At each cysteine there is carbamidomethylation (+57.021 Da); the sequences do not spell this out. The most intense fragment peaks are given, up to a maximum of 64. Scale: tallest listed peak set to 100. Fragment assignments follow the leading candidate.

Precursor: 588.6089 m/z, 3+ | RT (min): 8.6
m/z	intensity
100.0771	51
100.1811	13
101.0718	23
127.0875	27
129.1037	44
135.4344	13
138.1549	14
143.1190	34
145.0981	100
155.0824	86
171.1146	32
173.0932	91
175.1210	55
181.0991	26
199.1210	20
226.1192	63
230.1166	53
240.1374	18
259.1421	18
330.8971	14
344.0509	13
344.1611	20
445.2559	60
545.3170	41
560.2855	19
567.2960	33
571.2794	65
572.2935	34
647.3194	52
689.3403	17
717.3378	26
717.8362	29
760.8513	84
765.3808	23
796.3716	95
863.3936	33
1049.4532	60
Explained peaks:
y1 +R: 175.1210
y4 +AQA: 445.2559
y5 +D: 560.2855
y6 +S: 647.3194
y8 +SE: 863.3936
y10 +GE: 1049.4532
y14^2: 717.3378
y15^2 +S: 760.8513
y16^2 +A: 796.3716
b2 +AT: 173.0932
b2-18: 155.0824
b3-18: 226.1192
a2: 145.0981
SGAQ internal: 344.1611
Q immonium: 101.0718
y14^2 iso1: 717.8362
Possible sequences:
#1 ATASGAQKGESESDAQAR	almost certain
PTMs: none
Mass error: -1.9 ppm
Backbone bonds with an ion: 9 of 17
Precursor neutral mass: 1762.805 Da

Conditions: The sample derives from Marchantia polymorpha. The digesting enzyme was trypsin. Peptides were fragmented with HCD and the spectra were recorded on Q Exactive.